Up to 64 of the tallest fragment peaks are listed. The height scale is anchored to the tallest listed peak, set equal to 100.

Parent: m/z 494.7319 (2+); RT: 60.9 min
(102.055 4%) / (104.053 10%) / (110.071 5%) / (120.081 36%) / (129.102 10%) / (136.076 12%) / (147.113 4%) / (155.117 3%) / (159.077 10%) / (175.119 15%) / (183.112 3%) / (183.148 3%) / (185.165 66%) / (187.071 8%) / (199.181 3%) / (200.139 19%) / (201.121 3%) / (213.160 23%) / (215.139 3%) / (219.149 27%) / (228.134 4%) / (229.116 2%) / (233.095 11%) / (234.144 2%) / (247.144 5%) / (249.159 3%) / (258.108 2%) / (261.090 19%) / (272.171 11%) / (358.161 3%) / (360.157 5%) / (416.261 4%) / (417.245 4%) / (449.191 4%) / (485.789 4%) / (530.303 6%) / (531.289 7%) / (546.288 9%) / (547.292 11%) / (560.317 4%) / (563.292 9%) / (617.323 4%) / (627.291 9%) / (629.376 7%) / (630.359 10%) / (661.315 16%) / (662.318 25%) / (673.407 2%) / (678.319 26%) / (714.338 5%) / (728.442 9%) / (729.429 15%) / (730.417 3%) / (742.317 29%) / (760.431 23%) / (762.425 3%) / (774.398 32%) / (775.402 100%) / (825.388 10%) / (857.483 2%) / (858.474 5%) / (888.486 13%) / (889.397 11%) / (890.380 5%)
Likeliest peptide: VFDGM(+15.99)TFR - 99%
Formula: C44H65N11O13S
Calculated monoisotopic mass: 987.4484 Da
Bonds covered: 3 of 7
Order taken from the database: V1-F2, G4-F7
What each peak is:
175.12: y1 +R
627.29: y5
742.32: y6 +D
247.14: b2 +VF
563.29: y5-CH4SO
678.32: y6-CH4SO
825.39: y7-CH4SO
219.15: a2
104.05: immonium M
120.08: immonium F
Apparently also in the isolation window: MEVVNALGR/2 at m/z 494.77, with b2 261.09, b3 360.16, y4 416.26, y5 530.30, y6 629.38, y7 728.44, y8 857.48

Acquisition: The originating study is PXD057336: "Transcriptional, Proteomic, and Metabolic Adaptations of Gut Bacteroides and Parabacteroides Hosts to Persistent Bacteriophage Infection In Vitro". The digesting enzyme was trypsin. The instrument was Orbitrap Exploris 480, and the fragmentation method was HCD.